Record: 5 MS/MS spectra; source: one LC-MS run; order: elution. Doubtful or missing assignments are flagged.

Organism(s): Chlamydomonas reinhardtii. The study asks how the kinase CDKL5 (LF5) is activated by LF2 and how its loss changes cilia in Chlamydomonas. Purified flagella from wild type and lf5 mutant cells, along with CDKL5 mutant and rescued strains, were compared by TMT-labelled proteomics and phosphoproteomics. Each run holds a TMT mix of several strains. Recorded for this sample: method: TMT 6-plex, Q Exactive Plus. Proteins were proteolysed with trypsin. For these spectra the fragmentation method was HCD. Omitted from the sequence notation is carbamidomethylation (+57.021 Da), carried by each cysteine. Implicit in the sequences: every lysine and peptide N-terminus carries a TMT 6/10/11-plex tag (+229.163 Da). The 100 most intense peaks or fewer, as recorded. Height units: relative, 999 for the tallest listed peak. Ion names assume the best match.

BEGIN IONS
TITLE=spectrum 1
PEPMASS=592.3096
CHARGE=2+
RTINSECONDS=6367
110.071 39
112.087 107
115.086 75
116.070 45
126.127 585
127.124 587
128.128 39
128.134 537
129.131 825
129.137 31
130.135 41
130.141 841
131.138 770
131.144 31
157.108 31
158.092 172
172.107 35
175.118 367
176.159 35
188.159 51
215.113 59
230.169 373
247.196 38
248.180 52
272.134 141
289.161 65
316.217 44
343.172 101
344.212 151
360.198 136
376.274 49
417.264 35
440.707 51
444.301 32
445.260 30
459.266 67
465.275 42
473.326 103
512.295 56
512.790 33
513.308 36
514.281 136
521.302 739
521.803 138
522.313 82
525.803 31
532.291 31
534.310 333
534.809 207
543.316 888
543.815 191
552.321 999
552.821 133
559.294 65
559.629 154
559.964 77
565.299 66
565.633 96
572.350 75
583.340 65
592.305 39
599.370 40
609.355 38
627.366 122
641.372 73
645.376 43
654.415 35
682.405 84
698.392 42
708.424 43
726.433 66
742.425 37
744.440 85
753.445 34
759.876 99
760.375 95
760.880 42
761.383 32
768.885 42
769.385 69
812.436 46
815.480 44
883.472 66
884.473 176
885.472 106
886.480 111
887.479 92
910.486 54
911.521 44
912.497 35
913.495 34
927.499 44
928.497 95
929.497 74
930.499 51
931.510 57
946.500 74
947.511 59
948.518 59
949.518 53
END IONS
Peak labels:
112.087	Imm-R-NH3
126.127	reporter
127.124	reporter
128.128	reporter
128.134	reporter
129.131	reporter
129.137	reporter
130.135	reporter
130.141	reporter
131.138	reporter
131.144	reporter
157.108	y1-H2O
158.092	y1-NH3
175.118	y1
215.113	y2-NH3
230.169	tag ion
272.134	y3-NH3
289.161	y3
316.217	a1
343.172	y4-NH3
344.212	b1
360.198	y4
417.264	a2
445.260	b2
459.266	y5
514.281	b3-H3PO4
543.316	p-H3PO4++
543.815	p-H3PO4++ isotope
572.350	y6
592.305	p++
627.366	b4-H3PO4
641.372	y7-H3PO4
726.433	b5-H3PO4
742.425	y8-H3PO4
911.521	b8-H3PO4
Peptide call: NTS(+79.97)LVAGGR [very likely, 90%]

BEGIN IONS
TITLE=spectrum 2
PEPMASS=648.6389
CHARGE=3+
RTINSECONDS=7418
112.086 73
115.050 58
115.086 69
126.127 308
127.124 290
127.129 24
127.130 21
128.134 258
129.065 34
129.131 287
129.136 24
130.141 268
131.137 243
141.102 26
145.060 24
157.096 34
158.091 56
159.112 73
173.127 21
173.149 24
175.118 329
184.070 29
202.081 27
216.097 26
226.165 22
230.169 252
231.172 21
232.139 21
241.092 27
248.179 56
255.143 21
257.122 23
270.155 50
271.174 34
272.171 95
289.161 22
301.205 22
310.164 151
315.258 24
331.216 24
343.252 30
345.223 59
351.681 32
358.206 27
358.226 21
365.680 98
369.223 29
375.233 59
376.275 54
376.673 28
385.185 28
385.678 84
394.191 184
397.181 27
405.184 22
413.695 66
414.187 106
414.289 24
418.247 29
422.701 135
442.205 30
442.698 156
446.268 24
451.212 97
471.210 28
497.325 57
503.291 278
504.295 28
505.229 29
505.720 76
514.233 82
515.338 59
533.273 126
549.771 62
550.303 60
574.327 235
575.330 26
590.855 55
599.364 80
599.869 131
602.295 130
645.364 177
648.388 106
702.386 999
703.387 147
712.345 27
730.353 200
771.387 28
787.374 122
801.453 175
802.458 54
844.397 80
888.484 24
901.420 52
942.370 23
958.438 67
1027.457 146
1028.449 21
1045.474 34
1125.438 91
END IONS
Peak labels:
112.086	Imm-R-NH3
115.050	int. GG
126.127	reporter
127.124	reporter
127.129	reporter
127.130	reporter
128.134	reporter
129.065	int. GA
129.131	reporter
129.136	reporter
130.141	reporter
131.137	reporter
145.060	int. GS
157.096	int. VG
158.091	y1-NH3
175.118	y1
184.070	int. GGS-H2O
202.081	int. GGS
216.097	int. GAS
230.169	tag ion
231.172	tag ion isotope
257.122	int. GAAG
271.174	y2-NH3
331.216	b1
358.206	y3-NH3
375.233	y3
418.247	b2
446.268	y4
471.210	y16+++
503.291	y5
504.295	y5 isotope
533.273	b3
574.327	y6
575.330	y6 isotope
602.295	b4-H3PO4
645.364	y7
702.386	y8
703.387	y8 isotope
730.353	b5-H3PO4
787.374	b6-H3PO4
801.453	y9
802.458	y9 isotope
844.397	b7-H3PO4
888.484	y10
901.420	b8-H3PO4
942.370	b7
958.438	b9-H3PO4
1045.474	b10-H3PO4
1125.438	b10-H2O
Peptide call: TSDS(+79.97)QGGGGSVGAAGASLR [near certain, 99%]

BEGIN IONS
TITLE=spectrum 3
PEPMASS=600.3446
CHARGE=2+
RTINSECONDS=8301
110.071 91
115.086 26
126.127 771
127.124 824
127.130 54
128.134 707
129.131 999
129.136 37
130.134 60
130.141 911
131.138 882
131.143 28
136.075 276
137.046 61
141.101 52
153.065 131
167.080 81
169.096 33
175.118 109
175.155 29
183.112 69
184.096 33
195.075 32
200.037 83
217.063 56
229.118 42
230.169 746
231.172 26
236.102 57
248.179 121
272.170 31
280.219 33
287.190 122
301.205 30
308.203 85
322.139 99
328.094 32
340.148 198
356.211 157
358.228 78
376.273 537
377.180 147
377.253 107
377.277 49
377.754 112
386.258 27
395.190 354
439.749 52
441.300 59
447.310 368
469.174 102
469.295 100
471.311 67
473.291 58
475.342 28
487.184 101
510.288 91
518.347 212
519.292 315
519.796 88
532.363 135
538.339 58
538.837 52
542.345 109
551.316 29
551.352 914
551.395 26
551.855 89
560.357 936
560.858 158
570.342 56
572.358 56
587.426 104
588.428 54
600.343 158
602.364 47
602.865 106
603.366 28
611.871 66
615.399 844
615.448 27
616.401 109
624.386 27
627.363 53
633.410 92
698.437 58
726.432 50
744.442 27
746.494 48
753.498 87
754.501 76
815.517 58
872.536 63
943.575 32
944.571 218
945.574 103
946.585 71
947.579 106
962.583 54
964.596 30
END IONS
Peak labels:
126.127	reporter
127.124	reporter
127.130	reporter
128.134	reporter
129.131	reporter
129.136	reporter
130.134	reporter
130.141	reporter
131.138	reporter
131.143	reporter
230.169	tag ion
231.172	tag ion isotope
287.190	b1
308.203	y4-H2O++
356.211	b2-H3PO4
376.273	y1
377.277	y1 isotope
469.295	b3-H3PO4
475.342	y2
532.363	y3
551.352	p-H3PO4++
551.855	p-H3PO4++ isotope
570.342	b4-H3PO4
600.343	p++
615.399	y4-H2O
616.401	y4-H2O isotope
627.363	b5-H3PO4
633.410	y4
726.432	b6-H3PO4
746.494	y5
815.517	y6-H3PO4
Peptide call: GS(+79.97)LTGVK [likely, 75%] / GSLT(+79.97)GVK [long shot, 25%]

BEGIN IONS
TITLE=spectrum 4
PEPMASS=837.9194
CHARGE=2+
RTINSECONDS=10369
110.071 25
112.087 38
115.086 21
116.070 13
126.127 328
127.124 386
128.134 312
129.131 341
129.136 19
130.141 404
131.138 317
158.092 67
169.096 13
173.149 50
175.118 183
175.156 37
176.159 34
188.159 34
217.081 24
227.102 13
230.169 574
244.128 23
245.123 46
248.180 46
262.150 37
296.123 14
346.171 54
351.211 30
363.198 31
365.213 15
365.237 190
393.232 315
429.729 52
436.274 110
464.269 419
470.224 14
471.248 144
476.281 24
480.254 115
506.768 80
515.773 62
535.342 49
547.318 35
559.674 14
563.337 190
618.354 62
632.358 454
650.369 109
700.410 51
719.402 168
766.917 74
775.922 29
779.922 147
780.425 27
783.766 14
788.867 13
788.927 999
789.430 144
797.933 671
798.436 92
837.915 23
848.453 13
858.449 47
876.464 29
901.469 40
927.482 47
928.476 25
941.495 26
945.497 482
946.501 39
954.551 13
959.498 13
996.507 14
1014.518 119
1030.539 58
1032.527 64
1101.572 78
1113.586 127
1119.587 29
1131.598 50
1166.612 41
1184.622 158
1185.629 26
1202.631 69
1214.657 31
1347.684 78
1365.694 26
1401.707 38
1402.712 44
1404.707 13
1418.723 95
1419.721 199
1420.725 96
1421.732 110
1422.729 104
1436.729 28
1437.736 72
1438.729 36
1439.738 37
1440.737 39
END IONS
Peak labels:
112.087	Imm-R-NH3
126.127	reporter
127.124	reporter
128.134	reporter
129.131	reporter
129.136	reporter
130.141	reporter
131.138	reporter
158.092	y1-NH3
175.118	y1
227.102	int. PE
230.169	tag ion
244.128	int. TAA
245.123	y2-NH3
262.150	y2
346.171	y3-NH3
363.198	y3
365.237	a1
393.232	b1
436.274	a2
464.269	b2
470.224	int. PETAA
476.281	y4
535.342	a3
547.318	y5
563.337	b3
618.354	y6
632.358	b4-H3PO4
719.402	y7
788.927	p-H3PO4++
789.430	p-H3PO4++ isotope
837.915	p++
848.453	y8
858.449	b6-H3PO4
927.482	y9-H2O
945.497	y9
946.501	y9 isotope
959.498	b7-H3PO4
1014.518	y10-H3PO4
1030.539	b8-H3PO4
1101.572	b9-H3PO4
1113.586	y11-H3PO4
1184.622	y12-H3PO4
1185.629	y12-H3PO4 isotope
1214.657	b10-H3PO4
Peptide call: YAVS(+79.97)PETAALTSR [near certain, 99%]

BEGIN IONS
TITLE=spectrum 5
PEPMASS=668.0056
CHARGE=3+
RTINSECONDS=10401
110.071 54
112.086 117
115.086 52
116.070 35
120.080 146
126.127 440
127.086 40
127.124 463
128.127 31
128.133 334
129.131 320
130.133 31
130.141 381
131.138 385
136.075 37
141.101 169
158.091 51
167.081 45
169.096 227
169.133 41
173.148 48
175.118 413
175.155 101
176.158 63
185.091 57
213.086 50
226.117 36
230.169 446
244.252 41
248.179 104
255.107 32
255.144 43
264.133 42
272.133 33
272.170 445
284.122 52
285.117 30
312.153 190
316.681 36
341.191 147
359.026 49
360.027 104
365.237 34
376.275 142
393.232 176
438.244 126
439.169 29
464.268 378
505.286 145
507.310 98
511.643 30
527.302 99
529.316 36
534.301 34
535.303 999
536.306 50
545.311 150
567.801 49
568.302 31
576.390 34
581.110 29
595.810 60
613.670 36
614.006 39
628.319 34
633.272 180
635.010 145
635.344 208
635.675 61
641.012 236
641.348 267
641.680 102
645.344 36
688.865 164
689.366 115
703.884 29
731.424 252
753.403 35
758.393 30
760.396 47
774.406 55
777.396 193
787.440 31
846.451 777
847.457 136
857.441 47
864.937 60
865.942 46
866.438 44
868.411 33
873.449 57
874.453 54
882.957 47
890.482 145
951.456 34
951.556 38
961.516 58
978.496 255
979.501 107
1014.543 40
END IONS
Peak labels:
112.086	Imm-R-NH3
126.127	reporter
127.124	reporter
128.127	reporter
128.133	reporter
129.131	reporter
130.133	reporter
130.141	reporter
131.138	reporter
136.075	Imm-Y
141.101	int. AP-CO
158.091	y1-NH3
169.096	int. AP
175.118	y1
185.091	int. DP-CO
213.086	int. DP
226.117	int. QP
230.169	tag ion
255.144	y2-NH3
272.170	y2
284.122	int. DPA
312.153	int. PVD
341.191	y3-H3PO4
365.237	a1
393.232	b1
438.244	y4-H3PO4
439.169	y3
464.268	b2
507.310	a3
535.303	b3
536.306	b3 isotope
633.272	y5
635.344	p-H3PO4+++
635.675	p-H3PO4+++ isotope
731.424	b5
777.396	y7-H3PO4
846.451	b6
847.457	b6 isotope
890.482	y8-H3PO4
961.516	y9-H3PO4
1014.543	b8
Peptide call: YAAPVDPALNQPPS(+79.97)PR [near certain, 99%]